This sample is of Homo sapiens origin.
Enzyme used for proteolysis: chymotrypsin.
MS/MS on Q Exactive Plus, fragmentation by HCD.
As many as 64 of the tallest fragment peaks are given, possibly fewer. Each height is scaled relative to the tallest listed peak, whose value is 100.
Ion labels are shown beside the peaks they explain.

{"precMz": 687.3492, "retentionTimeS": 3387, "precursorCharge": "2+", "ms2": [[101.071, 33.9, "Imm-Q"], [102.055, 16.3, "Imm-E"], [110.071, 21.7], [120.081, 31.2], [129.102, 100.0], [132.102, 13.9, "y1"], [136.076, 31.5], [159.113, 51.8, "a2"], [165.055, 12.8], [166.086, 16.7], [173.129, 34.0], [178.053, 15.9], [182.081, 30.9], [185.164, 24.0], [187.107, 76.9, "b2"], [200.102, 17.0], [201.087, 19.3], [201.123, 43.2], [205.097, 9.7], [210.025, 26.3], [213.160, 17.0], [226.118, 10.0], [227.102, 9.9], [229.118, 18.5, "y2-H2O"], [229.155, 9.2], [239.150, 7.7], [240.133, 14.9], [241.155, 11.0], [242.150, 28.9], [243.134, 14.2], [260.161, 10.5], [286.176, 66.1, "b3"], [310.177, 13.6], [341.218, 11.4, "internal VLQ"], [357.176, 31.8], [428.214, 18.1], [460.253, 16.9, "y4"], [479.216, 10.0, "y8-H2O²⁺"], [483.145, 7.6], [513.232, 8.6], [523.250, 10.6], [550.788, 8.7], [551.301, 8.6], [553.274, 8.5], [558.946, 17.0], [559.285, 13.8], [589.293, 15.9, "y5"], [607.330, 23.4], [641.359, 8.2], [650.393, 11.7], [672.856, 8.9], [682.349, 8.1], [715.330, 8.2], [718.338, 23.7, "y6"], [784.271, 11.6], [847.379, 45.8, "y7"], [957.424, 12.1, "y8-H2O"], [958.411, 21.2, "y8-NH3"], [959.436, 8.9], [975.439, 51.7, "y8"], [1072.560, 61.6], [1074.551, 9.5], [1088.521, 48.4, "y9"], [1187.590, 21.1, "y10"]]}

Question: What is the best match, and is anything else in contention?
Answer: SVVLQEEEGRDL 99%

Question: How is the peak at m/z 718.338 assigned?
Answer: m/z 718.338 corresponds to y6, i.e. the last 6 residues (EEGRDL), charge 1+.

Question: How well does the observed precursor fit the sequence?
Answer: Compared with the calculated m/z (687.3490), the error amounts to +0.3 ppm.

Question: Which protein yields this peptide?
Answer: Myotubularin-related protein 10 (MTMR10, Q9NXD2), residues 398 to 409.